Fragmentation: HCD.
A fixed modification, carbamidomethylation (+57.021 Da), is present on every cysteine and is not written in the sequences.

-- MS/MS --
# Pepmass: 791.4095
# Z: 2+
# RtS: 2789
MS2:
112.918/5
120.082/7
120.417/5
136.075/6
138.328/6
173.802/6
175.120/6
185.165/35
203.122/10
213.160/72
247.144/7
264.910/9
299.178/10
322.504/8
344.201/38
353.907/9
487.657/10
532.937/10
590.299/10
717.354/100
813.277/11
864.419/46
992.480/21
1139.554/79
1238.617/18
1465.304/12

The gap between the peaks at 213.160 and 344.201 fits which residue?
Observed difference: 131.041. Matching residue: methionine (M). Residue mass: 131.040.

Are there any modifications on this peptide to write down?
The answer is no.

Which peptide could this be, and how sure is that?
{"VIMVFQFPSTEQR": "high, 99%"}

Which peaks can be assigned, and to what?
imm(F) 120.08; y(1) 175.12; a(2) 185.17; b(2) 213.16; int VF 247.14; b(3) 344.20; y(6) 717.35; y(7) 864.42; y(8) 992.48; y(9) 1139.55; y(10) 1238.62